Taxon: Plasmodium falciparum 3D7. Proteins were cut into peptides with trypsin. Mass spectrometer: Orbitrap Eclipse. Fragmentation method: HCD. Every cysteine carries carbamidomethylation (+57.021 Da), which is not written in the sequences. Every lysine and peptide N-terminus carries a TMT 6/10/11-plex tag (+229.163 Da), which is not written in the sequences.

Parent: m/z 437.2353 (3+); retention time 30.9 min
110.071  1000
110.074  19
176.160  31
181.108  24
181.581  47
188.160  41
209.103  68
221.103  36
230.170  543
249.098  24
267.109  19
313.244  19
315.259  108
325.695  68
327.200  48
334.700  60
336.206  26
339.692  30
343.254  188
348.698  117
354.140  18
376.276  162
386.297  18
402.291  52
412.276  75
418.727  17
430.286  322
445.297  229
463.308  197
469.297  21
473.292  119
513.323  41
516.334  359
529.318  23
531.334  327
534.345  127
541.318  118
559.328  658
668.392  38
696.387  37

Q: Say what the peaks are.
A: 376.276 is y1 +K, 343.254 is b1 +I, 430.286 is b2 +S, 559.328 is b3 +E, 696.387 is b4 +H, 348.698 is b4++, 445.297 is y2-H3PO4, 516.334 is y3-H3PO4, 327.200 is y4-H3PO4++, 412.276 is b2-H2O, 541.318 is b3-H2O, 339.692 is b4-H2O++, 418.727 is b6-H3PO4++, 315.259 is a1, 402.291 is a2, 531.334 is a3, 668.392 is a4, 181.108 is int HA-CO, 209.103 is int HA, 249.098 is int EH-H2O, 267.109 is int EH, 354.140 is int SEH, 110.071 is immonium H, 230.170 is intact tag

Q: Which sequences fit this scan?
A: ISEHAS(+79.97)K (very high, 99%)